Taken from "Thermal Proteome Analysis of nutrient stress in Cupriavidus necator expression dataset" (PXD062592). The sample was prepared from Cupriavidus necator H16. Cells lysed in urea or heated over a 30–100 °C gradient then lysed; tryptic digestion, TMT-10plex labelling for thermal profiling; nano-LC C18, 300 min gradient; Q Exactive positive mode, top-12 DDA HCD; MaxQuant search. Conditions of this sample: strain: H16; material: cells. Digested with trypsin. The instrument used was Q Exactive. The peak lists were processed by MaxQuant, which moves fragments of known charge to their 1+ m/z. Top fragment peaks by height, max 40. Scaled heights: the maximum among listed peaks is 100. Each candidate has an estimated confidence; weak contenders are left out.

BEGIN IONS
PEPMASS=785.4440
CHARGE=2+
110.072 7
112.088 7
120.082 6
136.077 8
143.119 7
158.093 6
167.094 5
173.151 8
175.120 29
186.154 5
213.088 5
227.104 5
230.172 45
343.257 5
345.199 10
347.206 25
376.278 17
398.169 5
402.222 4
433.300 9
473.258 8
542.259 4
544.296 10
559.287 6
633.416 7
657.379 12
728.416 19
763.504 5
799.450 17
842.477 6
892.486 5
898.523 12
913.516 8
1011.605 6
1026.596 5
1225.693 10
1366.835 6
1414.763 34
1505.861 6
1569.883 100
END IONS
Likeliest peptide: [+229.1629]-DGAALAAVLPDTAR 0.99
Mods: a TMT 6/10/11-plex tag on the N-terminus; Calculated mass: 1568.8725 Da; Intensity explained: 69%; Source protein: Dihydroorotase (pyrC, Q0KEE2); Order taken from the database: P10-D11, T12-A13
Assignments: 112.09: imm R-NH3 | 158.09: y1-NH3 | 175.12: y1 | 230.17: intact tag | 345.20: b1 | 347.21: y3 | 402.22: b2 | 473.26: b3 | 542.26: y5-NH3 | 544.30: b4 | 559.29: y5 | 657.38: b5 | 728.42: b6 | 799.45: b7 | 842.48: y8 | 898.52: b8 | 913.52: y9 | 1011.61: b9 | 1026.60: y10 | 1225.69: y13 | 1569.88: precursor